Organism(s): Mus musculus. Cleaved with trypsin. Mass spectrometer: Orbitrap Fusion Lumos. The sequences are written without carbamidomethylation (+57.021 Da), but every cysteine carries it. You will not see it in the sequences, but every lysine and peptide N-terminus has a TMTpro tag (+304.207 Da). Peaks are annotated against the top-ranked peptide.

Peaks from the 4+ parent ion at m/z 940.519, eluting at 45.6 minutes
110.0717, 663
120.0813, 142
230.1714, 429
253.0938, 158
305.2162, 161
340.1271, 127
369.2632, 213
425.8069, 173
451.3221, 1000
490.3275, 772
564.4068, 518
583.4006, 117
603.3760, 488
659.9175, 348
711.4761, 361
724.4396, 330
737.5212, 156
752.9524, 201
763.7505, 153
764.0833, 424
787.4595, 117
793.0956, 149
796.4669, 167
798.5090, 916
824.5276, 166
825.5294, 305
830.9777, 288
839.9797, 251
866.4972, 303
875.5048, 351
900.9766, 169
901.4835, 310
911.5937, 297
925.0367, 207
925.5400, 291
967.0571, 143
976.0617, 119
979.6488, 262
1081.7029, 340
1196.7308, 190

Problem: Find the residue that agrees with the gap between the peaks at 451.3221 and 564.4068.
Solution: Measured gap 113.0847 versus residue mass 113.0841: a match to leucine or isoleucine (L/I).

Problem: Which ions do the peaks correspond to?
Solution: y1 = 451.3221 | y2 = 564.4068 | y3 = 711.4761 | y4 = 798.5090 | y5 = 911.5937 | y7 = 1081.7029 | b1 = 737.5212 | b1²⁺ = 369.2632 | b2²⁺ = 425.8069 | b3 = 979.6488 | b3²⁺ = 490.3275 | b5²⁺ = 603.3760 | b6²⁺ = 659.9175 | b7²⁺ = 724.4396 | b8²⁺ = 752.9524 | b9²⁺ = 796.4669 | b10²⁺ = 839.9797 | b11²⁺ = 875.5048 | b12²⁺ = 925.0367 | b16³⁺ = 763.7505 | b9-H2O²⁺ = 787.4595 | b10-H2O²⁺ = 830.9777 | b11-H2O²⁺ = 866.4972 | int HD = 253.0938 | int SHD = 340.1271 | H immonium = 110.0717 | F immonium = 120.0813 | intact tag = 305.2162 | b12²⁺+i = 925.5400

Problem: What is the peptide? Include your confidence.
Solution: KIEPELEGSSAVTSHDSSTNGLISFIK
Certainty: probable
Lower-ranked matches: n/a

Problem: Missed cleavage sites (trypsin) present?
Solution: Yes, 1: after K1.

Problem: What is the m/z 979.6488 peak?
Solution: It is b3 at m/z 979.6488: the first 3 residues (KIE), charge 1+.

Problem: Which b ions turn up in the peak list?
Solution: b1, b2, b3, b5, b6, b7, b8, b9, b10, b11, b12 and b16.